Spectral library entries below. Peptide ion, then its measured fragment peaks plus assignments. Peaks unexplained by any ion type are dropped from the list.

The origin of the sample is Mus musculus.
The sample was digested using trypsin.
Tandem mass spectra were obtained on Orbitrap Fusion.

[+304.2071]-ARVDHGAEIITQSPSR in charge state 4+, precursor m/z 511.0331
110.072, 96 <imm(H)>
175.119, 186 <y(1)>
180.106, 98 <y(3) 2+>
314.181, 130 <b(6) 3+>
342.178, 283 <y(3)-NH3>
359.205, 364 <y(3)>
373.729, 495 <b(4) 2+>
380.877, 120 <b(8) 3+>
381.208, 162 <b(8) 3+ isotope>
446.238, 746 <y(4)>
470.769, 239 <b(6) 2+>
506.290, 175 <b(7) 2+>
562.300, 143 <b(8)-NH3 2+>
570.810, 1000 <b(8) 2+>
574.295, 341 <y(5)>
627.353, 206 <b(9) 2+>
675.344, 803 <y(6)>
683.895, 124 <b(10) 2+>
746.451, 133 <b(4)>
Assignment confidence: firm, 99%

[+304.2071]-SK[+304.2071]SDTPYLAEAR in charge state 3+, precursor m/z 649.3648
158.093, 127 <y(1)-NH3>
175.119, 463 <y(1)>
201.088, 71 <int(AE)>
229.130, 198 <y(2)-NH3>
233.129, 88 <int(PY-CO)>
246.157, 1000 <y(2)>
261.124, 81 <int(PY)>
305.216, 131 <intact tag>
362.172, 50 <int(TPY)>
374.208, 73 <int(PYL)>
392.249, 71 <b(1)>
446.238, 145 <y(4)>
513.810, 340 <b(4) 2+>
555.330, 54 <b(5)-H2O 2+>
564.334, 250 <b(5) 2+>
694.392, 288 <b(7) 2+>
722.389, 63 <y(6)>
750.935, 72 <b(8) 2+>
777.926, 65 <y(11) 2+>
819.438, 351 <y(7)>
902.475, 69 <y(8)-H2O>
920.487, 960 <y(8)>
1035.518, 75 <y(9)>
1122.551, 156 <y(10)>
Assignment confidence: firm, 99%

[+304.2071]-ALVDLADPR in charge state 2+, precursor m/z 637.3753
157.109, 16 <y(1)-H2O>
158.093, 24 <y(1)-NH3>
175.119, 230 <y(1)>
254.162, 34 <y(2)-H2O>
255.146, 113 <y(2)-NH3>
272.172, 1000 <y(2)>
305.215, 37 <intact tag>
348.258, 21 <a(1)>
376.253, 98 <b(1)>
489.337, 73 <b(2)>
571.320, 19 <y(5)>
588.407, 34 <b(3)>
703.432, 100 <b(4)>
816.518, 25 <b(5)>
887.557, 16 <b(6)>
1002.581, 41 <b(7)>
Assignment confidence: firm, 99%

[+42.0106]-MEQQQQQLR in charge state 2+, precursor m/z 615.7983
146.064, 195 <a(1)>
158.093, 190 <y(1)-NH3>
174.059, 369 <b(1)>
175.119, 651 <y(1)>
240.099, 1000 <int(EQ-H2O)>
257.125, 309 <int(QQ)>
258.110, 198 <int(EQ)>
271.177, 113 <y(2)-NH3>
288.204, 315 <y(2)>
416.263, 306 <y(3)>
527.295, 152 <y(4)-NH3>
544.323, 727 <y(4)>
672.382, 576 <y(5)>
783.413, 292 <y(6)-NH3>
800.440, 843 <y(6)>
928.503, 250 <y(7)>
1057.538, 265 <y(8)>
Assignment confidence: firm, 99%